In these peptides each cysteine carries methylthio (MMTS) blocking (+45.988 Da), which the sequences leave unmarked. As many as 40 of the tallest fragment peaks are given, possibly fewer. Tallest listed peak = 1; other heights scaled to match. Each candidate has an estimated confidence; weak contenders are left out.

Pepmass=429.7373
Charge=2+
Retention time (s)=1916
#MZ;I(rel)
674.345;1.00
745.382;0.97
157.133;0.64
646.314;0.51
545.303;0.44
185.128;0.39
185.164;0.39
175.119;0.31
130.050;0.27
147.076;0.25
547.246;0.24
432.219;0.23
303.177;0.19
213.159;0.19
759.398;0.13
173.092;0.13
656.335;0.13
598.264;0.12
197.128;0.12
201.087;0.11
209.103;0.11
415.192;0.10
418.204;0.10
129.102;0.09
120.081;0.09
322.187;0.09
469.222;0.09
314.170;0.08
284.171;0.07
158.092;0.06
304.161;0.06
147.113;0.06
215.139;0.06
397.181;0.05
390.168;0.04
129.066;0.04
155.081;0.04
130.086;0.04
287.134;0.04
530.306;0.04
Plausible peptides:
1. LAEIQER | 0.70
2. IAEIQER | 0.30
These differ only by I and L, which have the same mass.
Observed mass: 857.460 Da
Annotation, taking the likeliest candidate: 157.13 [a2] | 158.09 [y1-17] | 173.09 [internal AE-28] | 175.12 [y1] | 185.13 [b2] | 201.09 [internal AE] | 287.13 [y2-17] | 304.16 [y2] | 314.17 [b3] | 415.19 [y3-17] | 432.22 [y3] | 545.30 [y4] | 656.34 [y5-18] | 674.35 [y5] | 745.38 [y6]

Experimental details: The sample material stems from Marchantia polymorpha. The proteins were cleaved with trypsin. Mass spectrometer Orbitrap Exploris 480, fragmentation HCD.